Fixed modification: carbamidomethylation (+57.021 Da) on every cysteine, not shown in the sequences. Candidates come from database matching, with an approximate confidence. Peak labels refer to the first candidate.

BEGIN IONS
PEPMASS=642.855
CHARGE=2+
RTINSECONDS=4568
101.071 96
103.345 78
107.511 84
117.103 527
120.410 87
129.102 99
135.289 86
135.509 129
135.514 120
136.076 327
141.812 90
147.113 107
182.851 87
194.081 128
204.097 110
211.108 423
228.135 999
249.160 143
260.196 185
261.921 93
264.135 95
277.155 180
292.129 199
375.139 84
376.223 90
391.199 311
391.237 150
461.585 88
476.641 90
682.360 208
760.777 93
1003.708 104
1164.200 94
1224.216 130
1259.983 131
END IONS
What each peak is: 228.14 b2, 211.11 b2-NH3, 136.08 Y immonium, 391.20 b3, 682.36 y5, 292.13 QY internal, 260.20 y2, 277.16 YL internal, 391.24 y3, 249.16 YL-CO internal, 147.11 y1, 129.10 y1-H2O, 101.07 Q immonium, 264.14 QY-CO internal, 376.22 YLV internal
Leading candidate: VQYLVYQMLK
Assignment confidence: 99%
Formula: C61H97N13O15S
Calculated monoisotopic mass: 1283.6948 Da
Matched intensity: 60%
Backbone bonds with an ion: 6 of 9
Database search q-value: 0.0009
Protein match: Mitogen-activated protein kinase 13 (Mapk13, Q9Z1B7)
Protein's organism: Mus musculus
Neutral mass: 1283.695 Da
Order not fixed by the main ion series: V1-Q2, L4-V5, Y6-Q7

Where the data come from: Origin (species): Mus musculus. Sample details: fraction: SAX fraction pH 3. Enzyme: trypsin. Fragment ions were generated by HCD.